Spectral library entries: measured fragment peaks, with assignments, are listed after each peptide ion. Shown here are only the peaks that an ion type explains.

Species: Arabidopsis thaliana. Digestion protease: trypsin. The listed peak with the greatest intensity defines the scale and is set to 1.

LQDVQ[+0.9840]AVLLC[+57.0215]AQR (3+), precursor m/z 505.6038
175.119:0.14 <y1>
199.180:0.09 <int. LL-CO>
215.102:0.05 <int. DV>
227.174:0.05 <int. LL>
242.150:0.07 <b2>
267.626:0.06 <y4²⁺>
286.150:0.05 <y2-NH3>
300.155:0.05 <int. VQ[+0.9840]A>
303.177:0.07 <y2>
344.145:0.05 <int. DVQ[+0.9840]>
357.178:0.11 <b3>
374.214:0.25 <y3>
415.183:0.13 <int. DVQ[+0.9840]A>
517.220:0.07 <y4-NH3>
534.244:1.00 <y4>
585.292:0.05 <b5>
647.328:0.80 <y5>
656.325:0.23 <b6>
727.401:0.04 <a7>
755.392:0.17 <b7>
760.411:0.46 <y6>
868.481:0.05 <b8>
Estimated confidence: 95%